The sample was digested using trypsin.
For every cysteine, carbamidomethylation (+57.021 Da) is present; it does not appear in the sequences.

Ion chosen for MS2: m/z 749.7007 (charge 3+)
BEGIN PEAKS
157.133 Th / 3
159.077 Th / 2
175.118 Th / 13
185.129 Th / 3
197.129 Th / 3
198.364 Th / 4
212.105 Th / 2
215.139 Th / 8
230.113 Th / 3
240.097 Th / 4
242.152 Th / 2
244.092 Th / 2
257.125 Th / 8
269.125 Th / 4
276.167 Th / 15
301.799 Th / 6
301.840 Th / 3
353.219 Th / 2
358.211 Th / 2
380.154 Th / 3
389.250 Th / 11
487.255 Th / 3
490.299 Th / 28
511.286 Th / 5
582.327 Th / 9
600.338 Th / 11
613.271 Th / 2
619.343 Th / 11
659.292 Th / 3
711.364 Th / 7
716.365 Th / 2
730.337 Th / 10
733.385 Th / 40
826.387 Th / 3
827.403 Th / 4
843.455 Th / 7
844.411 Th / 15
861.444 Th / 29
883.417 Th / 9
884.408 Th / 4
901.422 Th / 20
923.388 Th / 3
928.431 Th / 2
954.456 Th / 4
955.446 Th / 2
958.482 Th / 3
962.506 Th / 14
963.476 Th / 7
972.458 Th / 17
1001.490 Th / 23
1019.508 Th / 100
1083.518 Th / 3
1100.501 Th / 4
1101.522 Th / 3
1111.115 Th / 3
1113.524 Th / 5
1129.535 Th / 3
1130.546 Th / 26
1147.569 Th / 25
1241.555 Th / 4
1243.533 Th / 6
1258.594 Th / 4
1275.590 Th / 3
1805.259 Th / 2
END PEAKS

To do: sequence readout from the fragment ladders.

The neutral mass of the precursor (m/z 749.7007, 3+) is 2246.080 Da.

We read the y series from the C-terminus, starting from water plus a proton (19.018):
y1 175.118: +156.100 = R
y2 276.167: +101.049 = T
y3 389.250: +113.083 = L/I
y4 490.299: +101.049 = T
y5 619.343: +129.044 = E
y6 733.385: +114.042 = N
y7 861.444: +128.059 = Q
y8 962.506: +101.062 = T
y9 1019.508: +57.002 = G
y10 1147.569: +128.061 = Q
The whole peptide (MH+) lies 1099.52 above the last y ion, matching an unassigned stretch

We read the b series from the N-terminus, starting from a proton (1.007):
b(n) 600.338: +599.331 = an unassigned stretch
b(n) 844.411: +244.073 = perhaps D + E, or M(+15.99) + P (order unknown)
b(n) 901.422: +57.011 = G
b(n) 972.458: +71.036 = A
b(n) 1100.501: +128.043 = Q

Partial sequence: [gap 599.331][gap 244.073]GAQQGTQNETLTR. Mass does not tell L from I, so L stands for either.

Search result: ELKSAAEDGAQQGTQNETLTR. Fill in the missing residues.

599.331 Da is ELKSAA, whose residues add up to 599.328.
244.073 Da is ED, whose residues add up to 244.070.
Whole peptide: calculated 2246.077 Da, measured 2246.080.

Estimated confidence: confident, 99%
Assignments:
159.077 → int(SA)
175.118 → y1
212.105 → int(TQ-H2O)
215.139 → a2
230.113 → int(TQ)
244.092 → int(NE)
257.125 → int(QQ)
276.167 → y2
353.219 → b3-H2O
358.211 → int(KSAA)
389.250 → y3
490.299 → y4
511.286 → b5-H2O
582.327 → b6-H2O
600.338 → b6
619.343 → y5
711.364 → b7-H2O
716.365 → y6-NH3
733.385 → y6
826.387 → b8-H2O
844.411 → b8
861.444 → y7
883.417 → b9-H2O
884.408 → b9-NH3
901.422 → b9
954.456 → b10-H2O
955.446 → b10-NH3
962.506 → y8
972.458 → b10
1001.490 → y9-H2O
1019.508 → y9
1100.501 → b11
1130.546 → y10-NH3
1147.569 → y10
1258.594 → y11-NH3